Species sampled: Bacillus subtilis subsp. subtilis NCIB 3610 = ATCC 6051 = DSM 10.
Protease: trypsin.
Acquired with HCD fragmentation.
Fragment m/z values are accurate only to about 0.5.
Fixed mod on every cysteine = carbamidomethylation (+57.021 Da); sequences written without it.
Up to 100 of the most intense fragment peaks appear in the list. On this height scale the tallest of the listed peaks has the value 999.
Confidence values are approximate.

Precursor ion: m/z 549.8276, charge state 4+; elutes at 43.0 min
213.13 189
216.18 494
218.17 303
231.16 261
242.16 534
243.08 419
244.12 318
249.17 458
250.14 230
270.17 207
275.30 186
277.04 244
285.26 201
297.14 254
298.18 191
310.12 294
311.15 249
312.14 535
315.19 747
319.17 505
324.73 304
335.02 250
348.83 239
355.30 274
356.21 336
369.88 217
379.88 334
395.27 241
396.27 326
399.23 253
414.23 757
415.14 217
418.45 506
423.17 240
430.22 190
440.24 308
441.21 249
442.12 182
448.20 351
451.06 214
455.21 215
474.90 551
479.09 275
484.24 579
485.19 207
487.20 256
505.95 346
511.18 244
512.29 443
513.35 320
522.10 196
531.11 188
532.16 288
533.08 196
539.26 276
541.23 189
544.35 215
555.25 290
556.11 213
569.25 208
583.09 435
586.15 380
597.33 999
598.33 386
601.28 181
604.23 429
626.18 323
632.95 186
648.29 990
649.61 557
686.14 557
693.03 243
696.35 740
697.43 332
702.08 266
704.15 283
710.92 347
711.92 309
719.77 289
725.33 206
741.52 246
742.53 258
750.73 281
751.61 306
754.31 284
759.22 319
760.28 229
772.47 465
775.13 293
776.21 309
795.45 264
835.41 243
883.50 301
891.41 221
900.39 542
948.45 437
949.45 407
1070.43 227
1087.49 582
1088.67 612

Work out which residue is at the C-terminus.
K = lysine.

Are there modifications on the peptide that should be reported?
No, there is none to report.

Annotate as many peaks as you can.
218.17 y2 +AK; 319.17 y3 +T; 448.20 y4 +E; 275.30 y5++ +T; 648.29 y6 +V; 776.21 y7 +Q; 891.41 y8 +D; 1087.49 y10 +PV; 544.35 y10++; 242.16 b2 +LK; 355.30 b3 +I; 484.24 b4 +E; 597.33 b5 +I; 696.35 b6 +V; 348.83 b6++; 795.45 b7 +V; 505.95 b9++ +SK; 555.25 b10++ +V; 710.92 b13++ +PVD; 775.13 b14++ +Q; 532.16 y5-NH3; 1070.43 y10-NH3; 485.19 b4 M+1; 598.33 b5 M+1; 697.43 b6 M+1

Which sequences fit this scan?
  LKIEIVVSKVPVDQVTETAK, probability 99%

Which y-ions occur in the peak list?
y2, y3, y4, y5, y6, y7, y8 and y10.

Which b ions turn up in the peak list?
b2, b3, b4, b5, b6, b7, b9, b10, b13 and b14.

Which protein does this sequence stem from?
Nitrogen regulatory PII-like protein (nrgB, Q07428), residues 63 to 82.

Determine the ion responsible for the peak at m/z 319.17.
Peak m/z 319.17 -> y3: the last 3 residues (TAK), charge 1+.